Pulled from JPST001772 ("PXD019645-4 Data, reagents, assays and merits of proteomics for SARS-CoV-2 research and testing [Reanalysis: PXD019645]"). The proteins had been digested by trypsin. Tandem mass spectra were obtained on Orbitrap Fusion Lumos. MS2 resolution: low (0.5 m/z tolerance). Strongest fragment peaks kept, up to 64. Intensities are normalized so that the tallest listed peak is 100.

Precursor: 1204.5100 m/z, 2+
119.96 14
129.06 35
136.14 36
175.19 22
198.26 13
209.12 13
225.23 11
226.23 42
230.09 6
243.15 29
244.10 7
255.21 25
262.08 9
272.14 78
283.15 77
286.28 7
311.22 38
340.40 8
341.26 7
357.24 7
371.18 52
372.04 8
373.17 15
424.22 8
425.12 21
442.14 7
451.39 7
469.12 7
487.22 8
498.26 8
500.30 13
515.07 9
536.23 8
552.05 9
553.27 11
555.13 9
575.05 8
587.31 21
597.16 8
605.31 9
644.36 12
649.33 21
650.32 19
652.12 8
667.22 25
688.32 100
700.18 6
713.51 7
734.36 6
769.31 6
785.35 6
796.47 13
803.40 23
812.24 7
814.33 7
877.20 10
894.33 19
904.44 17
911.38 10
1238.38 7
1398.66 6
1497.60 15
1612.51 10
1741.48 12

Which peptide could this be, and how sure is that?
YFNKNEDVC[Carbamidomethyl]SC[Carbamidomethyl]STDTSEVPR [99%]

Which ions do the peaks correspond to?
119.96 (Imm-F); 175.19 (y_1); 255.21 (y_2-17); 272.14 (y_2); 283.15 (a_2); 311.22 (b_2); 371.18 (y_3); 372.04 (y_3 iso1); 425.12 (b_3); 500.30 (y_4); 536.23 (b_4-17); 553.27 (b_4); 587.31 (y_5); 649.33 (b_5-18); 667.22 (b_5); 688.32 (y_6); 785.35 (y_7-18); 796.47 (b_6); 803.40 (y_7); 894.33 (b_7-17); 904.44 (y_8); 911.38 (b_7); 1238.38 (y_11); 1398.66 (y_12); 1497.60 (y_13); 1612.51 (y_14)

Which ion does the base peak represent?
The ion y_6 accounts for m/z 688.32: the last 6 residues (TSEVPR), charge 1+.

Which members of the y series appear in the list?
y1, y2, y3, y4, y5, y6, y7, y8, y11, y12, y13 and y14.